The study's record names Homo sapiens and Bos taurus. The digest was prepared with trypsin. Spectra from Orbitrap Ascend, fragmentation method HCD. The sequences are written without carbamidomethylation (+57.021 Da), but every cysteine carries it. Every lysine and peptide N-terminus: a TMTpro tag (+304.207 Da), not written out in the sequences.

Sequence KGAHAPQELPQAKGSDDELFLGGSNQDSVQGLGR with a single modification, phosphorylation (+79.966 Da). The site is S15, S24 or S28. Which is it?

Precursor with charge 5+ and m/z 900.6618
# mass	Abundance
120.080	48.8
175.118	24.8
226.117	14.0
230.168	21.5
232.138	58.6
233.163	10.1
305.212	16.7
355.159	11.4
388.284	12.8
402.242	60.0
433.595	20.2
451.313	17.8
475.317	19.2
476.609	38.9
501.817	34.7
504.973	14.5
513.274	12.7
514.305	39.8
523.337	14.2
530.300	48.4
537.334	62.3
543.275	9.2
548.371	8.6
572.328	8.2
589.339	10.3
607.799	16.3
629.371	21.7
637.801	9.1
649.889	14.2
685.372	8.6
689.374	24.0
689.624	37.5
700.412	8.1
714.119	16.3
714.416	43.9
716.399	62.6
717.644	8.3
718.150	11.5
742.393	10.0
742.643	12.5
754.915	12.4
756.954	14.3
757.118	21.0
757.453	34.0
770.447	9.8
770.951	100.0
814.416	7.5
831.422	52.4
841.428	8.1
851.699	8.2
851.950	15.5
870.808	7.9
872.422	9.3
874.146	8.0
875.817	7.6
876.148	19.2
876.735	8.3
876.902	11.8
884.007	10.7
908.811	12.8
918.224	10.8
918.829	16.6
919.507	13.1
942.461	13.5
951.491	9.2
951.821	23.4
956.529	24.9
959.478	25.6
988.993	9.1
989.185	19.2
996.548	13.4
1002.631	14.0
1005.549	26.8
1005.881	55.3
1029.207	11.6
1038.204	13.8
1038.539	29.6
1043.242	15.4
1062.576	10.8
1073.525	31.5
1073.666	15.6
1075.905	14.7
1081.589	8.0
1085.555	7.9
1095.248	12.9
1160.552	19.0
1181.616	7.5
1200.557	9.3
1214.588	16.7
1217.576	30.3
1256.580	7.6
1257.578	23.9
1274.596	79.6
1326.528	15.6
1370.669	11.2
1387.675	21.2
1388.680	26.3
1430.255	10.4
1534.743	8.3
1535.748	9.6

Ion evidence (y(12) at 1217.576, y(13) at 1274.596 and y(14) at 1387.675) fits S15, not S24. Putting the modification on S15 matches y(7) at 716.399, y(8) at 831.422 and y(13) at 1274.596; putting it on S28 does not. site: S15 | peptide: KGAHAPQELPQAKGS(ph)DDELFLGGSNQDSVQGLGR.

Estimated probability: 99%
Fragment ions: 120.080 = immonium F | 175.118 = y(1) | 226.117 = internal PQ | 232.138 = y(2) | 305.212 = intact tag | 355.159 = internal PQE | 402.242 = y(4) | 433.595 = b(7)³⁺ | 476.609 = b(8)³⁺ | 501.817 = b(4)²⁺ | 513.274 = y(5)-NH3 | 514.305 = b(9)³⁺ | 530.300 = y(5) | 537.334 = b(5)²⁺ | 589.339 = b(11)³⁺ | 629.371 = y(6) | 637.801 = y(13)²⁺ | 649.889 = b(7)²⁺ | 714.416 = b(8)²⁺ | 716.399 = y(7) | 757.118 = b(13)³⁺ | 757.453 = b(13)³⁺ isotope | 770.951 = b(9)²⁺ | 831.422 = y(8) | 942.461 = y(9)-NH3 | 951.491 = b(18)³⁺ | 951.821 = b(18)³⁺ isotope | 959.478 = y(9) | 989.185 = b(19)³⁺ | 1002.631 = b(4) | 1038.204 = b(20)³⁺ | 1038.539 = b(20)³⁺ isotope | 1073.525 = y(10) | 1073.666 = b(5) | 1075.905 = b(21)³⁺ | 1160.552 = y(11) | 1200.557 = y(12)-NH3 | 1217.576 = y(12) | 1256.580 = y(13)-H2O | 1257.578 = y(13)-NH3 | 1274.596 = y(13) | 1387.675 = y(14) | 1388.680 = y(14) isotope | 1534.743 = y(15) | 1535.748 = y(15) isotope